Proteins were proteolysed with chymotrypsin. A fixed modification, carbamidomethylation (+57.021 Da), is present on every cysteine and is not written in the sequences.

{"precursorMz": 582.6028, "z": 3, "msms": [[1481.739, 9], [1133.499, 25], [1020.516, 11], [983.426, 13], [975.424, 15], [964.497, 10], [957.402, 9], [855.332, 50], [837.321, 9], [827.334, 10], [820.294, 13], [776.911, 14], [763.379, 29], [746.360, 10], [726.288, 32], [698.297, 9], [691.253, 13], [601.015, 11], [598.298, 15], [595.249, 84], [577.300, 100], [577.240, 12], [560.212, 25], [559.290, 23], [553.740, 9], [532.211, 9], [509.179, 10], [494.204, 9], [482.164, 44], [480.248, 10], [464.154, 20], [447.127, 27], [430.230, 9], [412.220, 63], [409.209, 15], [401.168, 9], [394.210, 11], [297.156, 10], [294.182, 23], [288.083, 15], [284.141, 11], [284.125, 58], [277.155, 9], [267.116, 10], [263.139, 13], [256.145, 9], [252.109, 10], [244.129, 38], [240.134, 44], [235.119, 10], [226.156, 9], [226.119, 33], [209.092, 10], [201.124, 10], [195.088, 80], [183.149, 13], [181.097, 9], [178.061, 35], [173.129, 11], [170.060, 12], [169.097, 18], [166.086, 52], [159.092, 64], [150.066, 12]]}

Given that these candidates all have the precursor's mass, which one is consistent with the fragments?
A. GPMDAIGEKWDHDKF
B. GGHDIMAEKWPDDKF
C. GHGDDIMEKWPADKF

C

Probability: 0.99
Labelled peaks: immonium W at 159.092, y1 at 166.086, int(PA) at 169.097, b2 at 195.088, int(DK) at 244.129, b3 at 252.109, int(WP-CO) at 256.145, y2-NH3 at 277.155, int(PAD) at 284.125, int(WP) at 284.141, int(GDD) at 288.083, y2 at 294.182, int(GDDI) at 401.168, y3 at 409.209, int(PADK) at 412.220, b5-H2O at 464.154, y4 at 480.248, b5 at 482.164, y5-H2O at 559.290, b6-H2O at 577.240, y5 at 577.300, b6 at 595.249, a7 at 698.297, b7 at 726.288, y6 at 763.379, a8 at 827.334, b8-H2O at 837.321, b8 at 855.332, b9 at 983.426, y8 at 1020.516